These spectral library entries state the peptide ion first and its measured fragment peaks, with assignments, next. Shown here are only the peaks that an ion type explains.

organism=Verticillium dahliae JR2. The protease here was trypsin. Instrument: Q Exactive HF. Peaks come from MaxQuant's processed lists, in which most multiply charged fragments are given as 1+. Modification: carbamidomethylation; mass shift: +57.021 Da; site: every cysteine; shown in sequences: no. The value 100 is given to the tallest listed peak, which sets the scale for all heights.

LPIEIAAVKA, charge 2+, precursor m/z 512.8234
72.081	30	imm V
84.045	3	imm E-H2O
84.081	24	imm K-NH3
86.097	81	imm L/I
183.149	100	a2+
185.129	3	int(IA)
201.123	19	y2-NH3+
211.144	78	b2+
215.139	7	int(IE-CO)
218.150	53	y2+
228.170	12	int(VK)
230.149	7	y5++
242.151	3	int(AAV)
243.134	8	int(IE)
256.165	15	int(IAA)
314.170	3	int(EIA)
317.218	8	y3+
324.229	4	b3+
340.187	30	int(PIE)
355.233	8	int(IAAV)
356.216	2	int(IEI)
385.209	16	int(EIAA)
388.254	9	y4+
453.270	27	b4+
459.291	17	y5+
524.306	10	int(PIEIA)
566.350	3	b5+
572.374	13	y6+
595.345	33	int(PIEIAA)
637.390	7	b6+
701.417	47	y7+
708.424	9	b7+
814.504	28	y8+
911.555	62	y9+
Estimated confidence: 99%

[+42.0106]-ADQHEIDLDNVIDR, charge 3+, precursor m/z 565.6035
158.092	4	y1-NH3+
175.119	56	y1+
176.121	2	y1+ iso1
186.123	8	int(NV-CO)
201.124	17	int(ID-CO)
214.118	3	int(NV)
229.119	12	int(ID)
230.077	7	int(DN)
244.092	2	int(DQ)
249.098	4	int(HE-H2O)
267.107	4	int(HE)
273.119	10	y2-NH3+
290.146	20	y2+
329.143	3	a3+
386.204	2	y3-NH3+
403.230	100	y3+
466.208	2	a4+
494.202	24	b4+
502.300	22	y4+
510.194	6	int(DQHE)
599.320	12	y5-NH3+
616.342	36	y5+
623.242	42	b5+
714.341	18	y6-NH3+
731.371	24	y6+
736.330	26	b6+
827.432	3	y7-NH3+
833.351	3	b7-H2O+
834.334	2	b7-NH3+
851.357	72	b7+
942.456	2	y8-NH3+
964.441	7	b8+
1079.471	20	b9+
1193.509	12	b10+
Estimated confidence: 99%

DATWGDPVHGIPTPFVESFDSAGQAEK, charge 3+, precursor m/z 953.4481
199.108	8	int(PT)
200.104	4	int(QA)
201.123	6	int(VE-CO)
217.134	36	int(PF-CO)
229.119	8	int(VE)
245.129	46	int(PF)
257.125	5	int(AGQ)
258.145	8	y2-H2O+
270.107	9	b3-H2O+
276.156	7	y2+
288.117	21	b3+
308.172	6	int(HGI)
344.197	24	int(PFV)
347.193	19	y3+
350.134	5	int(SFD)
359.135	11	int(WGD)
391.208	6	int(PVHG)
443.227	7	int(PTPF)
445.245	4	int(TPFV)
456.187	12	b4-H2O+
458.226	6	y4-NH3+
460.182	5	int(TWGD)
473.241	19	int(PFVE)
475.248	6	y4+
504.295	22	int(PVHGI)
532.275	44	y5+
560.273	8	int(PFVES)
603.313	21	y6+
690.342	59	y7+
747.348	5	y14-H2O++
756.351	18	y14++
787.368	6	y8-H2O+
796.379	5	b15++
805.369	71	y8+
979.428	17	b9+
1022.448	5	y10-NH3+
1036.448	33	b10+
1039.470	100	y10+
1121.541	13	a11+
1131.511	14	b11-H2O+
1149.536	67	b11+
1168.509	92	y11+
1267.580	49	y12+
1319.632	4	a13+
1329.624	48	b13-H2O+
1347.637	51	b13+
1414.669	23	y13+
1494.699	4	y14-NH3+
1511.698	34	y14+
1591.767	13	b15+
1691.792	11	y16-H2O+
1709.799	33	y16+
2213.090	11	y21+
2385.125	13	y23+
Estimated confidence: 99%

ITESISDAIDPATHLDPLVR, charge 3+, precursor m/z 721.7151
173.129	4	int(SI-CO)
175.118	10	y1+
187.144	19	a2+
197.127	15	b2-H2O+
199.072	3	int(ES-H2O)
201.124	4	int(SI)
215.139	20	b2+
217.082	4	int(ES)
231.097	9	int(TE)
274.102	12	int(SDA)
300.117	10	int(TES-H2O)
300.154	3	int(DAI)
318.127	8	int(TES)
326.169	8	b3-H2O+
387.185	4	int(ISDA)
413.205	16	b4-H2O+
425.251	4	y7++
431.215	3	b4+
475.772	3	y8++
484.324	90	y4+
511.293	3	y9++
599.349	4	y5+
617.333	3	y11++
635.314	12	int(PATHLD)
673.877	2	y12++
712.437	9	y6+
766.911	3	y14++
849.484	10	y7+
910.467	4	y17++
950.530	4	y8+
974.984	3	y18++
1021.565	3	y9+
1118.630	100	y10+
1233.651	26	y11+
1417.767	13	y13+
1619.827	21	y15+
Estimated confidence: 99%